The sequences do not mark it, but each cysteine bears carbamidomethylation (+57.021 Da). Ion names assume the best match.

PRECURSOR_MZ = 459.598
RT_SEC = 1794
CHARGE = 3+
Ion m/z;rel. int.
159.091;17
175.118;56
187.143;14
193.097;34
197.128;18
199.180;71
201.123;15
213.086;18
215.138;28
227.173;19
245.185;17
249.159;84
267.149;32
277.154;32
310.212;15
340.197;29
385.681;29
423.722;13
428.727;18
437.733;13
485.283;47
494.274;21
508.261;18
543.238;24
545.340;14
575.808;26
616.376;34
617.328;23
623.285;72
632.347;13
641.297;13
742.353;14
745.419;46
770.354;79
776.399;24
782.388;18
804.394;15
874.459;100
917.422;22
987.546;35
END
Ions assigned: 175.12 is y1, 545.34 is y4, 616.38 is y5, 745.42 is y6, 874.46 is y7, 437.73 is y7 2+, 987.55 is y8, 494.27 is y8 2+, 575.81 is y9 2+, 632.35 is y10 2+, 227.17 is b2, 428.73 is y7-H2O 2+, 199.18 is a2
Putative peptide: LLYLEEAEKLR
Confidence: 0.99
PTMs: none
Calculated monoisotopic mass: 1375.7711 Da
Matched intensity: 38%
Neutral mass: 1375.772 Da
Stretches of unproven order: E8-L10

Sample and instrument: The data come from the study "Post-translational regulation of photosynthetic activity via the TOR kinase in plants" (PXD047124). Organism: Nicotiana benthamiana. Conditions of this sample: material: leaf; treatment: AZD-8055 (TOR inhibitor); dose: 10 µM. Proteolytic enzyme: trypsin. Fragmentation: HCD; instrument: Q Exactive.